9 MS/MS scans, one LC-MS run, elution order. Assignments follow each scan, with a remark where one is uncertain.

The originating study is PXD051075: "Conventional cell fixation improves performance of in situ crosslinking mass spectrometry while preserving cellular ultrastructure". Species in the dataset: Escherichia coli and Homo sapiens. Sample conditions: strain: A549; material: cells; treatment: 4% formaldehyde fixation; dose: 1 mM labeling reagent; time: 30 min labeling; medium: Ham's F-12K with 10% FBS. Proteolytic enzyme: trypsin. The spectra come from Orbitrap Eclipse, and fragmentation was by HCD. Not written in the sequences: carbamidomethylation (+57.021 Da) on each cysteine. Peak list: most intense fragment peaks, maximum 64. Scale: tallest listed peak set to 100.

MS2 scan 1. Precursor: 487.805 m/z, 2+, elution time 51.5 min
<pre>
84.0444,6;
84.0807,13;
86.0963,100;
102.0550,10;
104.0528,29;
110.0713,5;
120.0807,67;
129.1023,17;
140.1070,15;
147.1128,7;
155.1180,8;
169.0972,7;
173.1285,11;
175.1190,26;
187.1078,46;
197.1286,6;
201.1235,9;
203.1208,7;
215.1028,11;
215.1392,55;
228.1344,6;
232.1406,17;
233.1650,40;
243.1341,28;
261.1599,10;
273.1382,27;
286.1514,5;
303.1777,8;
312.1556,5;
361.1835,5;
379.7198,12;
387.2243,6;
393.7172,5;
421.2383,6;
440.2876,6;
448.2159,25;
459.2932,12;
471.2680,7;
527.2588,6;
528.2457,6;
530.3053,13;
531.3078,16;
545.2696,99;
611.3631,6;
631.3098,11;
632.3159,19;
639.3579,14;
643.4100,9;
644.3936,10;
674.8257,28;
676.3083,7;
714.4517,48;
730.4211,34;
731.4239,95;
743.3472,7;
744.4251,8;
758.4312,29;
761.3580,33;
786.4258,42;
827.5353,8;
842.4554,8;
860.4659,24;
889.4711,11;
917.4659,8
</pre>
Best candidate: FLAK(+56.03)K(+56.03)QK [0.75]
Peaks accounted for: Imm-L/I = 86.0963, Imm-F = 120.0807, y5 = 714.4517, a2 = 233.1650, y1-H2O = 129.1023, Imm-K-NH3 = 84.0807, y3 = 459.2932, b2 = 261.1599, y4 = 643.4100, y6 = 827.5353, y1 = 147.1128, int. AK(+56.03)K(+56.03) = 440.2876, Imm-Q-NH3 = 84.0444

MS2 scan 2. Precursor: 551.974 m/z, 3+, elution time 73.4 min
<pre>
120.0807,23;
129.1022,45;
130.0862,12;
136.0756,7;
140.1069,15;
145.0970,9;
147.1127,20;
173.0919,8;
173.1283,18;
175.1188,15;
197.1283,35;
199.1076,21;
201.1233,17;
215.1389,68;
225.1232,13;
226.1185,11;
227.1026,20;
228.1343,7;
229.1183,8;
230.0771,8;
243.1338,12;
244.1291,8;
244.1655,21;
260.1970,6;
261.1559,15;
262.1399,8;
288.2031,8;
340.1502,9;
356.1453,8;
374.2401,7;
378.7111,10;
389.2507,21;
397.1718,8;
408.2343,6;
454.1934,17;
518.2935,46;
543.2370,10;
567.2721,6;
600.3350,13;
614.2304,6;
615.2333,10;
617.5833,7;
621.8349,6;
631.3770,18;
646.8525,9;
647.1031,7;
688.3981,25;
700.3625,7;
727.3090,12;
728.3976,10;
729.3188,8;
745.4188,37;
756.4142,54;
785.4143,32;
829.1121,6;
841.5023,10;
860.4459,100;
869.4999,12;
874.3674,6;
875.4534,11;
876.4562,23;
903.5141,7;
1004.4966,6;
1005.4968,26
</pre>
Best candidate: RPK(+56.03)NFGIGQDIQPK [0.35]
Peaks accounted for: b6 = 756.4142, y1-H2O = 129.1022, y7 = 785.4143, Imm-F = 120.0807, y2 = 244.1655, y1 = 147.1127, y5 = 600.3350, b7 = 869.4999, y1-NH3 = 130.0862, y6 = 728.3976, b6++ = 378.7111, a7 = 841.5023

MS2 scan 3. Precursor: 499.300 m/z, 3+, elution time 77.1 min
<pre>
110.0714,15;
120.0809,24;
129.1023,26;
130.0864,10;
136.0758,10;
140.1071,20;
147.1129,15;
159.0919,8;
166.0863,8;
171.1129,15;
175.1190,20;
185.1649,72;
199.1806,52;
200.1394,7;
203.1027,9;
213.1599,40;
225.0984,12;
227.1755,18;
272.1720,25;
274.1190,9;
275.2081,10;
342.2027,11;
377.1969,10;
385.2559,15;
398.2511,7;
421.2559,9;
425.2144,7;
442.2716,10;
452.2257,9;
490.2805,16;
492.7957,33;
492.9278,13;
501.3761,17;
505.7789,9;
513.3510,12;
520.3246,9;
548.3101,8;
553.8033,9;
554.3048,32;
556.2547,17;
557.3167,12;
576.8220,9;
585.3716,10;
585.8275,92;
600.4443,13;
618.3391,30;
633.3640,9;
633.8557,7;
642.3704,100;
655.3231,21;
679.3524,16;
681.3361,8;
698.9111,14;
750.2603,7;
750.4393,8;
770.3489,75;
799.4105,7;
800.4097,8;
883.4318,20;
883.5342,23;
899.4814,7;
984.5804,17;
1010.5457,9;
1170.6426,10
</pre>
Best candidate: VLLGETGK(+56.03)EKLPR [0.85]
Species: Homo sapiens
Peaks accounted for: y11++ = 642.3704, y10++ = 585.8275, a2 = 185.1649, int. LL-CO = 199.1806, b2 = 213.1599, y8++ = 492.7957, y2 = 272.1720, y7 = 883.5342, y1 = 175.1190, int. LL = 227.1755, y8 = 984.5804, y3 = 385.2559, int. LG = 171.1129, y12++ = 698.9111, y4 = 513.3510, y9++ = 557.3167, y7++ = 442.2716, y10 = 1170.6426, y10-H2O++ = 576.8220, y11-H2O++ = 633.3640, y9-H2O++ = 548.3101, y11-NH3++ = 633.8557

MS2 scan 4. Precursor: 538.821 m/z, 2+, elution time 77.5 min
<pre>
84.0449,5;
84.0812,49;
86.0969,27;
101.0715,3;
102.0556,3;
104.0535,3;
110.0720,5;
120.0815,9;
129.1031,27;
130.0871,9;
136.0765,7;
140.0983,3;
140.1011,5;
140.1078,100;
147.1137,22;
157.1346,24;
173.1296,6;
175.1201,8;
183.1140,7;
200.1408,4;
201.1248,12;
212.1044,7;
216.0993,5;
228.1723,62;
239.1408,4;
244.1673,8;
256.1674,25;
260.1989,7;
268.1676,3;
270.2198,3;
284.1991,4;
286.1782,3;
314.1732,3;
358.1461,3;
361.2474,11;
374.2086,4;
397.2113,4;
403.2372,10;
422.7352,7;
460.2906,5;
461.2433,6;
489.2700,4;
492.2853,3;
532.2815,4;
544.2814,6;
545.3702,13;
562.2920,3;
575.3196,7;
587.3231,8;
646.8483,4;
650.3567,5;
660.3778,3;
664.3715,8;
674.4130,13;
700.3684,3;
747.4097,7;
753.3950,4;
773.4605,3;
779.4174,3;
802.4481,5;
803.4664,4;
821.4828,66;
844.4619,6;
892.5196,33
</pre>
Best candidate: K(+56.03)AFEK(+56.03)TLK [0.90]
Peaks accounted for: y6 = 821.4828, a2 = 228.1723, Imm-K-NH3 = 84.0812, y7 = 892.5196, y1-H2O = 129.1031, Imm-L/I = 86.0969, b2 = 256.1674, a1 = 157.1346, y1 = 147.1137, y4 = 545.3702, y5 = 674.4130, y3 = 361.2474, b3 = 403.2372, y1-NH3 = 130.0871, Imm-F = 120.0815, y2 = 260.1989, int. FEK(+56.03) = 461.2433, Imm-E-H2O = 84.0449, b2-NH3 = 239.1408, y6-H2O = 803.4664, b4 = 532.2815, int. K(+56.03)T = 286.1782, int. FEK(+56.03)T = 562.2920, Imm-E = 102.0556, int. K(+56.03)T-H2O = 268.1676, int. EK(+56.03) = 314.1732

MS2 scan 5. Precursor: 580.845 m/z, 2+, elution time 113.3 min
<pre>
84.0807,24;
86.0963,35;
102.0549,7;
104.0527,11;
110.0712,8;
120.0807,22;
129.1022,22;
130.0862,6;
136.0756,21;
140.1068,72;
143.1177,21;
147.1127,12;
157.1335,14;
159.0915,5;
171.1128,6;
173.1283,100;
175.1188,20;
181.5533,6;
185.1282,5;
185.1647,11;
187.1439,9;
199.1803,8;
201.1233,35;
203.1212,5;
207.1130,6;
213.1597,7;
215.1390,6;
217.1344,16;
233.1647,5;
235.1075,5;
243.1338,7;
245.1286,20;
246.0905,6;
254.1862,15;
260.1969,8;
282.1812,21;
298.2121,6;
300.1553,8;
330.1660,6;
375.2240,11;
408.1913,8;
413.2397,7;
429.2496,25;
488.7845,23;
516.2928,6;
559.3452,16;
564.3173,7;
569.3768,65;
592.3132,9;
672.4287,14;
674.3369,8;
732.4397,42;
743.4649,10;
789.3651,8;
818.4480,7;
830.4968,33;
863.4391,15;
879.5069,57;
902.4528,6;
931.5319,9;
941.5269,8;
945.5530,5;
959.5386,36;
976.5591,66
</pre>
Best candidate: K(+56.03)PFYPALIR [0.85]
Species: Homo sapiens
Peaks accounted for: y8 = 976.5591, y5 = 569.3768, y7 = 879.5069, y6 = 732.4397, y8-NH3 = 959.5386, Imm-L/I = 86.0963, b3 = 429.2496, y8++ = 488.7845, Imm-F = 120.0807, b2 = 282.1812, Imm-Y = 136.0756, int. PF = 245.1286, y1 = 175.1188, int. PF-CO = 217.1344, a2 = 254.1862, a1 = 157.1335, b4 = 592.3132, int. PFY = 408.1913, a4 = 564.3173, int. ALI = 298.2121, int. AL = 185.1282

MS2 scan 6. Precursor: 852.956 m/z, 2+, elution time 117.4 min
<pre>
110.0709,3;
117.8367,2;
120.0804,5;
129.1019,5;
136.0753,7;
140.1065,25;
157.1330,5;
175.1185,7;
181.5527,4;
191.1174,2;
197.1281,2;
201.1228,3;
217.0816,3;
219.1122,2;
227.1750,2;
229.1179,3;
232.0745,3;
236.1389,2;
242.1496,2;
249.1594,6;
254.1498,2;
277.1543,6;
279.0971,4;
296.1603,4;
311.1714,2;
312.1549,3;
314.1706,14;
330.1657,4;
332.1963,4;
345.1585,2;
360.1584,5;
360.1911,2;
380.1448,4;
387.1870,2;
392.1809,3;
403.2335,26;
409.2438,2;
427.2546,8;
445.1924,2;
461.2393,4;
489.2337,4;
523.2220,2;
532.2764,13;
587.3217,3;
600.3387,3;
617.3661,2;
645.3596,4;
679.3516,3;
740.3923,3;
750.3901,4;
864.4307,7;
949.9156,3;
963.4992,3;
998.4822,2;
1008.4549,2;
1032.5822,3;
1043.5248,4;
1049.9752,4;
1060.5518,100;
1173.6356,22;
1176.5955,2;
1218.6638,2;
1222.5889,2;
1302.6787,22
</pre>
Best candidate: AFK(+56.03)ELPVNAQNYVR [0.90]
Species: Homo sapiens
Peaks accounted for: y9 = 1060.5518, b3 = 403.2335, y10 = 1173.6356, y11 = 1302.6787, int. K(+56.03)E = 314.1706, b4 = 532.2764, int. K(+56.03)EL = 427.2546, Imm-Y = 136.0753, y1 = 175.1185, y7 = 864.4307, Imm-F = 120.0804, int. FK(+56.03)E = 461.2393, y9-NH3 = 1043.5248, y6 = 750.3901, int. FK(+56.03) = 332.1963, b5 = 645.3596, int. K(+56.03)E-H2O = 296.1603, y8 = 963.4992, y10++ = 587.3217, y5 = 679.3516, int. K(+56.03)EL-H2O = 409.2438, int. PVN = 311.1714, a5 = 617.3661, a2 = 191.1174, int. PV = 197.1281, b2 = 219.1122

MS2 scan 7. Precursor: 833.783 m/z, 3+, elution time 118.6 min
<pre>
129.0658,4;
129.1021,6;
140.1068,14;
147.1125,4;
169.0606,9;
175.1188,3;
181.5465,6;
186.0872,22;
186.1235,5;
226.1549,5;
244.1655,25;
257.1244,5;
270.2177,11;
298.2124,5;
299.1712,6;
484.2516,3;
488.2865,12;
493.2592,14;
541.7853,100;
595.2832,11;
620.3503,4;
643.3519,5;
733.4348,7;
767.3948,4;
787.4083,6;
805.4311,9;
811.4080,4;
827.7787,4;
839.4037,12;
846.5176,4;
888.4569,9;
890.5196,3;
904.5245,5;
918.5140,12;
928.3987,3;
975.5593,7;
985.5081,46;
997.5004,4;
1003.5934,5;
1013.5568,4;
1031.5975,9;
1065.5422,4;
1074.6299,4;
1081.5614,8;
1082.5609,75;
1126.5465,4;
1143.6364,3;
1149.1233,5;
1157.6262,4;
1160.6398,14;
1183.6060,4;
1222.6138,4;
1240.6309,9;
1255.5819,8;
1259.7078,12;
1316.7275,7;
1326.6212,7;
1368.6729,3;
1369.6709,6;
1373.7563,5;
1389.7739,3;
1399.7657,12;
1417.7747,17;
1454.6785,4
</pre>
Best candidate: GQAGGK(+56.03)LHIIEVGTPPTGNQPFPK [0.90]
Species: Homo sapiens
Peaks accounted for: y10++ = 541.7853, y10 = 1082.5609, y9 = 985.5081, y2 = 244.1655, b2 = 186.0872, b14 = 1417.7747, b11 = 1160.6398, y9++ = 493.2592, b14-H2O = 1399.7657, b9 = 918.5140, b12 = 1259.7078, y4 = 488.2865, int. PPTGNQ = 595.2832, int. K(+56.03)L-CO = 270.2177, b10 = 1031.5975, y8 = 888.4569, b2-NH3 = 169.0606, y12 = 1240.6309, b8 = 805.4311, b13 = 1316.7275, int. GGK(+56.03) = 299.1712, y1-H2O = 129.1021, y7 = 787.4083, b3 = 257.1244, y2-H2O = 226.1549, y22-NH3++ = 1149.1233, int. K(+56.03)L = 298.2124, y12-H2O = 1222.6138, y11 = 1183.6060, y10-NH3 = 1065.5422, int. AG = 129.0658, y1 = 147.1125, y22++ = 1157.6262, parent-H2O+++ = 827.7787, y9-H2O++ = 484.2516, a14 = 1389.7739, a9 = 890.5196

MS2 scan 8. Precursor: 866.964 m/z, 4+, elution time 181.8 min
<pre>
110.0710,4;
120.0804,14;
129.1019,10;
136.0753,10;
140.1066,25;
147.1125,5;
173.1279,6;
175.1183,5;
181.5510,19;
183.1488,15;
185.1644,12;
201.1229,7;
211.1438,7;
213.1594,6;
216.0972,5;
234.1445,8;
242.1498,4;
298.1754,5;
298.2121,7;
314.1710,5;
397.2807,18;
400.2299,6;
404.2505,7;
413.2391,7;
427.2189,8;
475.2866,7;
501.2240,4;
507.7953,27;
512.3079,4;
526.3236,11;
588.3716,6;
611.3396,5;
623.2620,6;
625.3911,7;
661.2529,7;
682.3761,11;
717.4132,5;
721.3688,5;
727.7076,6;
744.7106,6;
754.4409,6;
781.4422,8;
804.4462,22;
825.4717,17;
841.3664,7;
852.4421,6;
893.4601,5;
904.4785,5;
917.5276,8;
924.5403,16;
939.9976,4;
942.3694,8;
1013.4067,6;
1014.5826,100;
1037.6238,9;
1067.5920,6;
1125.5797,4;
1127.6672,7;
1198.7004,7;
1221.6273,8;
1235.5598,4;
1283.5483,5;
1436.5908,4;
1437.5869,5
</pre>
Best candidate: VLK(+56.03)EVEAVIPDHCIFASNTSALPISEIAAVSK [0.90]
Species: Homo sapiens
Peaks accounted for: y10 = 1014.5826, y10++ = 507.7953, y8 = 804.4462, b3 = 397.2807, b7 = 825.4717, b8 = 924.5403, int. IP-CO = 183.1488, Imm-F = 120.0804, a2 = 185.1644, b4 = 526.3236, y1-H2O = 129.1019, b9 = 1037.6238, y2 = 234.1445, int. PISE = 427.2189, y9 = 917.5276, b5 = 625.3911, y4 = 404.2505, int. IP = 211.1438, y5 = 475.2866, int. LK(+56.03) = 298.2121, y11 = 1127.6672, int. IS = 201.1229, y12 = 1198.7004, b7++ = 413.2391, b2 = 213.1594, b6 = 754.4409, int. PDHCI = 623.2620, int. IS-CO = 173.1279, y6 = 588.3716, int. K(+56.03)E = 314.1710, int. NT = 216.0972, int. PIS = 298.1754, y26+++ = 904.4785, int. PISEIA = 611.3396, y1 = 147.1125, y7 = 717.4132, int. AAV = 242.1498, Imm-H = 110.0710

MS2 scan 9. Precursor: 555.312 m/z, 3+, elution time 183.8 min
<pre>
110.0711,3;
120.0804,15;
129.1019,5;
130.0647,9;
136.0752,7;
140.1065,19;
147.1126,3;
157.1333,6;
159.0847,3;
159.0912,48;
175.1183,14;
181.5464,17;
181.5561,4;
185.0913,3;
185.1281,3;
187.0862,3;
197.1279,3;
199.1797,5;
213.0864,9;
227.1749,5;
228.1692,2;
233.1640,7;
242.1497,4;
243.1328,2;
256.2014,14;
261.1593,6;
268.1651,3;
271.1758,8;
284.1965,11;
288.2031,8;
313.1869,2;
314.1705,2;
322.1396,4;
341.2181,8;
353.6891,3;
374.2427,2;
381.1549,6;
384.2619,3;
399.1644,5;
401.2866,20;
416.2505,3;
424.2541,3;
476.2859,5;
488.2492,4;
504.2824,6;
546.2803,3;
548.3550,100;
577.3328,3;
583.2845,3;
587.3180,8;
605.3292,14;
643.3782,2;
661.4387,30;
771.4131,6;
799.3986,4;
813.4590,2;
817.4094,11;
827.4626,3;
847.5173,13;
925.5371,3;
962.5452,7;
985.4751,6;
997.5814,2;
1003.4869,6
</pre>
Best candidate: (+56.03)-KVGYTPDWIFLLR [0.55]; alternatively K(+56.03)VGYTPDWIFLLR [0.25]
Peaks accounted for (best match): y4 = 548.3550, Imm-W = 159.0912, y5 = 661.4387, y3 = 401.2866, Imm-F = 120.0804, b5 = 605.3292, a2 = 256.2014, y1 = 175.1183, y6 = 847.5173, b7 = 817.4094, b2 = 284.1965, int. PD = 213.0864, b5-H2O = 587.3180, b3 = 341.2181, y2 = 288.2031, y2-NH3 = 271.1758, int. IF-CO = 233.1640, y7 = 962.5452, Imm-Y = 136.0752, b8 = 1003.4869, b4 = 504.2824, a1 = 157.1333, int. IF = 261.1593, b8-H2O = 985.4751, int. LL = 227.1749, a4 = 476.2859, int. LL-CO = 199.1797, int. PDW = 399.1644, int. GYT = 322.1396, b7-H2O = 799.3986, int. PD-CO = 185.0913, y3-NH3 = 384.2619, b1 = 185.1281, a5 = 577.3328, int. IFL = 374.2427